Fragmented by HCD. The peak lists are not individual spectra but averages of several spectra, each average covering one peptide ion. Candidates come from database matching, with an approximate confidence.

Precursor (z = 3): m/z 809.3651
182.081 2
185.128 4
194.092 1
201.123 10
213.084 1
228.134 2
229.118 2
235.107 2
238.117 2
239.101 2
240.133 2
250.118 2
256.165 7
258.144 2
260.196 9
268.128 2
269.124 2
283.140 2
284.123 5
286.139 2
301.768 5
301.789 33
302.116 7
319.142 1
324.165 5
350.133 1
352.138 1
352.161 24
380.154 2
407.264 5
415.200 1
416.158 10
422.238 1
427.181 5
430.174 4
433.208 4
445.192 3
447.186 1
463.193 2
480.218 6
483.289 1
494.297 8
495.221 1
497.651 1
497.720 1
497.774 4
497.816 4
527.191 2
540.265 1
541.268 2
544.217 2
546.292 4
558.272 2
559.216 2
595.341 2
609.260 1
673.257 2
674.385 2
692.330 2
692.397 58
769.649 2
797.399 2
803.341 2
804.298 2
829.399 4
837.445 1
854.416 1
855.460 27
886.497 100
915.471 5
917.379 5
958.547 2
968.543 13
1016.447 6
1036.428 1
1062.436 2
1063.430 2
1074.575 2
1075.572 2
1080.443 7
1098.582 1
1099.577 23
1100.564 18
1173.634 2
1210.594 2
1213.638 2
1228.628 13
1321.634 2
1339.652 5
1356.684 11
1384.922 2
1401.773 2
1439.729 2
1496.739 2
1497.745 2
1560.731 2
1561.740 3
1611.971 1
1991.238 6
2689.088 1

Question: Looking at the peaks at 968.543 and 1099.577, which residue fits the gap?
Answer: Observed difference: 131.034. Matching residue: methionine (M). Residue mass: 131.040.

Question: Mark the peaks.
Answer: y2 +LK = 260.196; y3 +F = 407.264; y4 +S = 494.297; y5 +T = 595.341; y6 +P = 692.397; y7 +Y = 855.460; y8 +L = 968.543; y9 +M = 1099.577; y10 +E = 1228.628; y11 +Q = 1356.684; y13 +GM[Oxidation] = 1560.731; y14^2 +P = 829.399; y6-H2O = 674.385; y7-H2O = 837.445; y11-NH3 = 1339.652; y12-CH4SO = 1439.729; y13-CH4SO = 1496.739; y14-CH4SO^2 = 797.399; b10-NH3^2 = 527.191; PTS-H2O internal = 268.128; GGPG internal = 269.124; EGP internal = 284.123; PTS internal = 286.139; PGM[Oxidation] internal = 302.116; PGM[Oxidation]Q internal = 430.174; PTSF internal = 433.208; PTSFL internal = 546.292; PGM[Oxidation]QE internal = 559.216; y9 isotope = 1100.564; y13-CH4SO isotope = 1497.745; y13 isotope = 1561.740

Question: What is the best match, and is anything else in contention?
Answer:
- Y[Phospho]EGPKGGPGM[Oxidation]QEMLYPTSFLK, probability 0.95

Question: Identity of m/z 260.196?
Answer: m/z 260.196: y2, the last 2 residues (LK), charge 1+.